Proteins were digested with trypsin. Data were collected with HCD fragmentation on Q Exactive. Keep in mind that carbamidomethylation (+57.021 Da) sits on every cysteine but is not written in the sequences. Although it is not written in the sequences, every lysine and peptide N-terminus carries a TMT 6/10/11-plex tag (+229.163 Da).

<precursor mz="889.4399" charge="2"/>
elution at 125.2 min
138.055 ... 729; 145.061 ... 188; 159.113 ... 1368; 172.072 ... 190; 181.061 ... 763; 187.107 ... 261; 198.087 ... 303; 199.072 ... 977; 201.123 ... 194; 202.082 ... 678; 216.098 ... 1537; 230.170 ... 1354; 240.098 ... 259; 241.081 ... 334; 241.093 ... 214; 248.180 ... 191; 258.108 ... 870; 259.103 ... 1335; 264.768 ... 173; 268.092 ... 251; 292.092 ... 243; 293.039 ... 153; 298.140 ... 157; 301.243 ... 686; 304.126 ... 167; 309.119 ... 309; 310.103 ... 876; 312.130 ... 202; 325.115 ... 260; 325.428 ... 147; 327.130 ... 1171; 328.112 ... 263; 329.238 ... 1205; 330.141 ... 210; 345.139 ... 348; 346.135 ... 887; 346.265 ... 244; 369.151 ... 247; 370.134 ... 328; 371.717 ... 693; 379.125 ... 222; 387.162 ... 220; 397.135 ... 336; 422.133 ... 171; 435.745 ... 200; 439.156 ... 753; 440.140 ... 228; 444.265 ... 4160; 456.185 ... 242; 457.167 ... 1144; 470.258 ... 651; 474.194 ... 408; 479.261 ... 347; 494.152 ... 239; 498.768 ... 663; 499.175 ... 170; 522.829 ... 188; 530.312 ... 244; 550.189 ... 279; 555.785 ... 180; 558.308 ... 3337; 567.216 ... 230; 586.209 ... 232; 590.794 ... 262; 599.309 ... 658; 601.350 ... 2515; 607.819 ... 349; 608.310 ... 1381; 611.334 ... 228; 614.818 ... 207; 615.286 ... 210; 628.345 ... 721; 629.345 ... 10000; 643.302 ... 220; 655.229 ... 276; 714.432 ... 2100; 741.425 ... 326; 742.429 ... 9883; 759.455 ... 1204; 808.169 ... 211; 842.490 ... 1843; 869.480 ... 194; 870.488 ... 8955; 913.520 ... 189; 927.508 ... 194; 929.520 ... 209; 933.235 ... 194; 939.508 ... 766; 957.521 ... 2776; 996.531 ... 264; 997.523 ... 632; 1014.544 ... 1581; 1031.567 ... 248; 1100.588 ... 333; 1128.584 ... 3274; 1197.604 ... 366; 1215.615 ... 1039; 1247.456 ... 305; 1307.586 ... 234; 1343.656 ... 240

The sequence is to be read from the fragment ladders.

Neutral precursor mass: 1776.865 Da, from m/z 889.4399 at charge 2+.

b series, reading in from the N-terminus, initial value a proton (1.007):
b1 329.238: +328.231 = V with the terminal +229.16
b2 444.265: +115.027 = D
b3 558.308: +114.043 = N
b4 629.345: +71.037 = A
b5 742.429: +113.084 = L/I
b6 870.488: +128.059 = Q
b7 957.521: +87.033 = S
b8 1014.544: +57.023 = G
b9 1128.584: +114.040 = N
b10 1215.615: +87.031 = S
Step from the last b ion to MH+ less water: 544.25 = a gap of unknown composition

From these steps alone: VDNALQSGNS<544.25>. I and L are not distinguished.

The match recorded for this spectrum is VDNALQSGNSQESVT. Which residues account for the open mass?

QESVT accounts for the 544.25 gap (calc. 544.249).
Whole peptide: calculated 1776.869 Da, measured 1776.865.

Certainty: 99%
Peaks accounted for: 145.061 = int. SG; 159.113 = int. SV-28; 172.072 = int. GN; 187.107 = int. SV; 198.087 = int. QS-18; 201.123 = y2-18; 202.082 = int. NS; 216.098 = int. QS; 230.170 = intact tag; 240.098 = int. QE-18; 241.093 = int. SGN-18; 258.108 = int. QE; 259.103 = int. SGN; 301.243 = a1; 312.130 = int. NSQ-18; 327.130 = int. SQE-18; 329.238 = b1; 330.141 = int. NSQ; 345.139 = int. SQE; 346.135 = int. SGNS; 387.162 = int. QSGN; 444.265 = b2; 530.312 = a3; 558.308 = b3; 601.350 = a4; 611.334 = b4-18; 629.345 = b4; 714.432 = a5; 742.429 = b5; 842.490 = a6; 870.488 = b6; 929.520 = a7; 939.508 = b7-18; 957.521 = b7; 996.531 = b8-18; 997.523 = b8-17; 1014.544 = b8; 1100.588 = a9; 1128.584 = b9; 1197.604 = b10-18; 1215.615 = b10